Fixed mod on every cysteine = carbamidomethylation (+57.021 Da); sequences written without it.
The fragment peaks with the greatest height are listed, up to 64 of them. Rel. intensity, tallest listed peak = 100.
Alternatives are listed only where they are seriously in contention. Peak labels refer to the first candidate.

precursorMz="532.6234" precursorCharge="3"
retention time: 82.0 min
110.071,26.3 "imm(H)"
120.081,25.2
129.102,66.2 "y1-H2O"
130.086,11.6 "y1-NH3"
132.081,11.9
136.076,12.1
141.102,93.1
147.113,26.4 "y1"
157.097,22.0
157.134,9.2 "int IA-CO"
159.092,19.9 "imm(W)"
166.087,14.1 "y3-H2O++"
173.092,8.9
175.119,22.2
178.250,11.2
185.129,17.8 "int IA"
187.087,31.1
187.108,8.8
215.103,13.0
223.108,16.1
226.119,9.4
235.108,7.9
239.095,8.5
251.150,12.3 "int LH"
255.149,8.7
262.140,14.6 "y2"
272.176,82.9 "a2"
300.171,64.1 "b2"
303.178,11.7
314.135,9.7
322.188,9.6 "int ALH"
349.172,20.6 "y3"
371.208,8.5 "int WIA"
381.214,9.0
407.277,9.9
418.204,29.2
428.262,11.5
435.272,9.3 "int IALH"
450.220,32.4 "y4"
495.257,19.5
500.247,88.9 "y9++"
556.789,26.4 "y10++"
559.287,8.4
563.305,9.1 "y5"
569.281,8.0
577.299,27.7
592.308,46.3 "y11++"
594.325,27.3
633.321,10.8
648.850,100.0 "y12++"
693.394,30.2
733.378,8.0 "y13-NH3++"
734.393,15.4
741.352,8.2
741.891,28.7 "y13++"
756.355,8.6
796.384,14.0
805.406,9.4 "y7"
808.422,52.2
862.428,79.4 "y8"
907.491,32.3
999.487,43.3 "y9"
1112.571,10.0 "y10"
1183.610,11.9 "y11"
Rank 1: LWIALHGNQITSDK, almost certain, 99%
Precursor mass error: +1.0 ppm | Share of listed intensity explained: 58% | Bonds covered: 12 of 13 | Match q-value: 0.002 | From protein: Fibromodulin (FMOD, Q06828) | Residues: 132-145 | Measured neutral mass: 1594.848 Da | Peptide ends: one end was not made by the enzyme | Stretches of unproven order: N8-Q9

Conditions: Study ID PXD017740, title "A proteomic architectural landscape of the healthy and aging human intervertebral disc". Origin (species): Homo sapiens. Sample conditions: material: intervertebral disc; extract: 4M guanidine hydrochloride extract, tryptic peptides; fraction: high pH reversed-phase fraction 2. Digestion was done with trypsin. Instrument: Orbitrap Fusion Lumos, HCD.